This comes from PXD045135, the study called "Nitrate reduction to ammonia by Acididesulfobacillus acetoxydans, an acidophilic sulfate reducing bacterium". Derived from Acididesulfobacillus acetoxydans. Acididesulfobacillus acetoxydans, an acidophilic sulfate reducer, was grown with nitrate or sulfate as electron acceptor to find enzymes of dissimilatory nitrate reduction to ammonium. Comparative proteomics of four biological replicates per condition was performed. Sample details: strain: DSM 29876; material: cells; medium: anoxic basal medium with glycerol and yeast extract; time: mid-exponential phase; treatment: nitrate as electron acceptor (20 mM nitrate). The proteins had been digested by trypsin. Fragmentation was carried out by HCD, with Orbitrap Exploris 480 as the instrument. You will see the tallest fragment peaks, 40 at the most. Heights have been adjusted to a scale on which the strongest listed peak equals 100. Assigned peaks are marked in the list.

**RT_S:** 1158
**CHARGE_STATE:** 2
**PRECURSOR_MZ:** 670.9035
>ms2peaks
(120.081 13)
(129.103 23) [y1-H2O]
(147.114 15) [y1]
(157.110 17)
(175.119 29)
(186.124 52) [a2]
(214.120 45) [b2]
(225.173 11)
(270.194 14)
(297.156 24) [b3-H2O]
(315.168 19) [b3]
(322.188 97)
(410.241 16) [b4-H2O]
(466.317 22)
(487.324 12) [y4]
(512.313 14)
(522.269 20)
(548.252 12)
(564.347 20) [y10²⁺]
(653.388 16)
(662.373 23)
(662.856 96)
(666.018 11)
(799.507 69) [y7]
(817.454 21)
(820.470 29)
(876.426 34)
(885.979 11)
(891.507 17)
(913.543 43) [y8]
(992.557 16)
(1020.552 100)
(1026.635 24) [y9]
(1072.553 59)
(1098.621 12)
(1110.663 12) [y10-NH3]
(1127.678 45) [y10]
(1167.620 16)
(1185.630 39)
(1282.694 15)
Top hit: NVTLNPSKLNLK
Confidence in the match: 99%
Backbone bonds with an ion: 6 of 11 | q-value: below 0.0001 | Source protein: Iron-sulfur cluster carrier protein (DEACI_1800, A0A8S0XWN6) | Measured neutral mass: 1339.792 Da
Likely also present: RLPVPQEAEFR/2 at m/z 671.37, with 175.119 -> y1; 270.194 -> b2; 322.188 -> y2; 466.317 -> b4; 522.269 -> y4; 820.470 -> b7; 876.426 -> y7; 891.507 -> b8; 1020.552 -> b9; 1072.553 -> y9; 1167.620 -> b10; 1185.630 -> y10